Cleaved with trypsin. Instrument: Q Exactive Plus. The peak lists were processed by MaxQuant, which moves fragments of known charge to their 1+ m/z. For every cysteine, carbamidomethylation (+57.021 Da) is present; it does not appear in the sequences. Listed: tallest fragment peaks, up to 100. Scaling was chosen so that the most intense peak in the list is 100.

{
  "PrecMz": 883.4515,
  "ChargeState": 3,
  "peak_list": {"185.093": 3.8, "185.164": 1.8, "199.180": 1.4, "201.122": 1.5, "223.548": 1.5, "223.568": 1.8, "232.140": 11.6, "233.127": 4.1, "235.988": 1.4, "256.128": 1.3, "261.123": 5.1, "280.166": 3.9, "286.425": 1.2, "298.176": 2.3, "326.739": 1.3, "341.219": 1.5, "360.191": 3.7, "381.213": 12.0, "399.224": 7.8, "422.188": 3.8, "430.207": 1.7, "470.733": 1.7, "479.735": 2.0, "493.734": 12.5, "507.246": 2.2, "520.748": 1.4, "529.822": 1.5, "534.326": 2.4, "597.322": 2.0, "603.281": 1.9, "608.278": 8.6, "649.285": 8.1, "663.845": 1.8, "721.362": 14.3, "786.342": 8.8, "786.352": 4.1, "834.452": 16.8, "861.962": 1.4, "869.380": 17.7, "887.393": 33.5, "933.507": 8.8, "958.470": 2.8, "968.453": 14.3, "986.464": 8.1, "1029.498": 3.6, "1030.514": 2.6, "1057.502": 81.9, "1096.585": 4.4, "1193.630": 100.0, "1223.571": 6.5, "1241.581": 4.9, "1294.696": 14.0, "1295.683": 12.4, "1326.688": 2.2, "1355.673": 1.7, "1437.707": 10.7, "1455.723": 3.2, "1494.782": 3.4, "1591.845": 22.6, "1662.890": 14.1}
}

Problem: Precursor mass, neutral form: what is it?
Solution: 2647.333 Da = 3 × (m/z − 1.00728).

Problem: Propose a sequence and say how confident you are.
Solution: RGGAFCHTVAPSITPYVLLNFDGR, 99%

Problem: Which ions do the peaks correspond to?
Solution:
185.093	int(PS)
201.122	int(TV)
232.140	y2
233.127	int(PY-CO)
256.128	int(APS)
261.123	int(PY)
280.166	int(PSI-H2O)
298.176	int(PSI)
341.219	int(LLN)
360.191	int(PYV)
399.224	int(PSIT)
493.734	b9(2+)
520.748	b10-NH3(2+)
597.322	y10(2+)
608.278	y5
649.285	b6
721.362	y6
786.342	b7
834.452	y7
869.380	b8-H2O
887.393	b8
933.507	y8
958.470	a9
968.453	b9-H2O
986.464	b9
1029.498	a10
1057.502	b10
1096.585	y9
1193.630	y10
1223.571	b12-H2O
1241.581	b12
1294.696	y11
1437.707	b14-H2O
1455.723	b14
1494.782	y13
1591.845	y14
1662.890	y15

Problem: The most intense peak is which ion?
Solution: The peak at m/z 1193.630 is y10: the last 10 residues (PYVLLNFDGR), charge 1+.